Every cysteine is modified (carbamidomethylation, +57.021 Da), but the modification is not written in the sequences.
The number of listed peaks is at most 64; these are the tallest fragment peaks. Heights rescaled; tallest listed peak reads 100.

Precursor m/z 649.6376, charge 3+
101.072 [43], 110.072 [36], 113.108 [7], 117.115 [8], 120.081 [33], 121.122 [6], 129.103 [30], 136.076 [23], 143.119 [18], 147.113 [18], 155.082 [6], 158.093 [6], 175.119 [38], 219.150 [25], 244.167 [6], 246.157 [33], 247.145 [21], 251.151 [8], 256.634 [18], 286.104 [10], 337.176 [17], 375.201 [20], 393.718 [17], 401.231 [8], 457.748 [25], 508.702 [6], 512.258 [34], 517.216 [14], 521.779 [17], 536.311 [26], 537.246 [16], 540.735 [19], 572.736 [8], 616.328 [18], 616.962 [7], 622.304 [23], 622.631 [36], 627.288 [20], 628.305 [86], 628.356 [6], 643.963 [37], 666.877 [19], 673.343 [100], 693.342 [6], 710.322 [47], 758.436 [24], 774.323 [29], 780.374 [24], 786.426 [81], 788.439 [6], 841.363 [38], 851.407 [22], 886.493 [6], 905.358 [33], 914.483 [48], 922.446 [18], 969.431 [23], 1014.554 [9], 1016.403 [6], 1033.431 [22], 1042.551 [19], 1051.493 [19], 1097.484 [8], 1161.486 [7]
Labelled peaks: 175.119 is y(1), 246.157 is y(2), 375.201 is y(3), 512.258 is y(4), 256.634 is y(4)^2, 627.288 is y(5), 774.323 is y(6), 905.358 is y(7), 1033.431 is y(8), 517.216 is y(8)^2, 1161.486 is y(9), 401.231 is b(3), 616.328 is b(5), 673.343 is b(6), 337.176 is b(6)^2, 786.426 is b(7), 393.718 is b(7)^2, 914.483 is b(8), 457.748 is b(8)^2, 1042.551 is b(9), 521.779 is b(9)^2, 158.093 is y(1)-17, 710.322 is y(6)-64, 841.363 is y(7)-64, 969.431 is y(8)-64, 1016.403 is y(8)-17, 508.702 is y(8)-17^2, 1097.484 is y(9)-64, 572.736 is y(9)-17^2, 758.436 is a(7), 886.493 is a(8), 1014.554 is a(9), 628.305 is p-64^3, 643.963 is p-17^3, 101.072 is imm(Q), 110.072 is imm(H), 120.081 is imm(F)
Peptide call: RPFSQGLQQMM(ox)DHEAR (98%)
Chemical formula: C80H127N27O26S2
Calculated mass: 1945.8887 Da
Cleavages seen: 12 of 15
Species: Homo sapiens
Precursor neutral mass: 1945.891 Da

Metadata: The sample was prepared from Homo sapiens. The sample: material: kidney tissue; method: LC-MS/MS, Q Exactive HF. Digestion: trypsin. MS2 fragmentation method: HCD.